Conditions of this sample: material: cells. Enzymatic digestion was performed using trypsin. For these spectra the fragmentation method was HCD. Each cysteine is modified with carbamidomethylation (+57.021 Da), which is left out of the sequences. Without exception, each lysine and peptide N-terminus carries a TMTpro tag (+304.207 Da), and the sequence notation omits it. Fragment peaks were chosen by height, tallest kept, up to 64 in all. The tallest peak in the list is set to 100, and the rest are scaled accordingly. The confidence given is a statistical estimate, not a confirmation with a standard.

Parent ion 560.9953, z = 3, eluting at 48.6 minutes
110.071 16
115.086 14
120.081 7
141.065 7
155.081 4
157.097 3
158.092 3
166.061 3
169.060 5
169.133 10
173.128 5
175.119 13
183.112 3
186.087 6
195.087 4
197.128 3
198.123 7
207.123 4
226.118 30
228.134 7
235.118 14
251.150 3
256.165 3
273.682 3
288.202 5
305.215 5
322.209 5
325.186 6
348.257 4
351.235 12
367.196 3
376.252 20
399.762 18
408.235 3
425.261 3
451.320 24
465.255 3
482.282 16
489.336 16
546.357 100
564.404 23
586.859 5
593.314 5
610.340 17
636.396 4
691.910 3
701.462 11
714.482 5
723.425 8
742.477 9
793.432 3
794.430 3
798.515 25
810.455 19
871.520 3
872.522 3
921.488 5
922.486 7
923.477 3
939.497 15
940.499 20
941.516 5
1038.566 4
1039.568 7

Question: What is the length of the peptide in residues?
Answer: Residues: 13.

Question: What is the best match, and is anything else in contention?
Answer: ALGPVESLQGHLR
Confidence in the match: 0.99

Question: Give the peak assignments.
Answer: y1+ +R (175.12) | y2+ +L (288.20) | y3+ +H (425.26) | y4+ +G (482.28) | y5+ +Q (610.34) | y6+ +L (723.43) | y7+ +S (810.46) | y8+ +E (939.50) | y9+ +V (1038.57) | b1+ +A (376.25) | b2+ +L (489.34) | b3+ +G (546.36) | b5+ +PV (742.48) | b6+ +E (871.52) | y1-NH3+ (158.09) | y3-NH3+ (408.24) | y4-NH3+ (465.26) | y5-NH3+ (593.31) | y7-NH3+ (793.43) | y8-H2O+ (921.49) | a1+ (348.26) | a5+ (714.48) | int. GP (155.08) | int. PV-CO (169.13) | int. QG (186.09) | int. GH (195.09) | int. PV (197.13) | int. HL (251.15) | imm H (110.07) | tag ion (305.22) | y7-NH3+ iso1 (794.43) | b6+ iso1 (872.52)

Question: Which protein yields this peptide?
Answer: Lethal(2) giant larvae protein homolog 1 (LLGL1, Q15334), residues 194 to 206.

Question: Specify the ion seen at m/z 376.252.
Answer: The ion b1+ gives the peak at m/z 376.252; it corresponds to the first residue (A), charge 1+.